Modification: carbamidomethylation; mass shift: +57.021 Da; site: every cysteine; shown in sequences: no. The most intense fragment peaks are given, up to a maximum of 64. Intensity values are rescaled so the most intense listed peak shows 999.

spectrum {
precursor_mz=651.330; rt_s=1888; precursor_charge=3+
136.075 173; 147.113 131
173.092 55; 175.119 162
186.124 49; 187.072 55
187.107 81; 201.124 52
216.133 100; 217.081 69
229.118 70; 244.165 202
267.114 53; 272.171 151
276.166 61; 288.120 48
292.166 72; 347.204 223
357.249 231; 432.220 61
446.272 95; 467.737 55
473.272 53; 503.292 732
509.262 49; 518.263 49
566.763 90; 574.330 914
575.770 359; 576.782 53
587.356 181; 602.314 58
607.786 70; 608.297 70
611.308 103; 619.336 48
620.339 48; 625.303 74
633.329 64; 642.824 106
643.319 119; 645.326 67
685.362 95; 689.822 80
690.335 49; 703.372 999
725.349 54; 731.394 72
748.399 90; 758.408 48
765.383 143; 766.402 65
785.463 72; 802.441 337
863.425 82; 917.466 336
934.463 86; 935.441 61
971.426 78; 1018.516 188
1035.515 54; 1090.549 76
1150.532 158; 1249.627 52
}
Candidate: SKKEFQDATDVEAGVATR - 99%
Modifications: none; Chemical formula: C82H134N24O31; Matched intensity: 69%; Backbone bonds with an ion: 15 of 17; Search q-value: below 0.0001
Matched peaks: 175.119 y1 | 276.166 y2 | 347.204 y3 | 446.272 y4 | 503.292 y5 | 574.330 y6 | 703.372 y7 | 802.441 y8 | 917.466 y9 | 1018.516 y10 | 216.133 b2 | 473.272 b4 | 620.339 b5 | 748.399 b6 | 863.425 b7 | 432.220 b7²⁺ | 934.463 b8 | 467.737 b8²⁺ | 1035.515 b9 | 518.263 b9²⁺ | 1150.532 b10 | 575.770 b10²⁺ | 625.303 b11²⁺ | 689.822 b12²⁺ | 725.349 b13²⁺ | 685.362 y7-H2O | 566.763 b10-H2O²⁺ | 645.326 prec-H2O³⁺ | 173.092 internal AT | 187.072 internal DA | 201.124 internal VE-CO | 217.081 internal TD | 229.118 internal VE | 288.120 internal DAT

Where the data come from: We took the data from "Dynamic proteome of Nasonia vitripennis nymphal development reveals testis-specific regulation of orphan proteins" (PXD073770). The sample was taken from Nasonia vitripennis. The peptides come from proteins digested with trypsin. Which instrument? Q Exactive HF.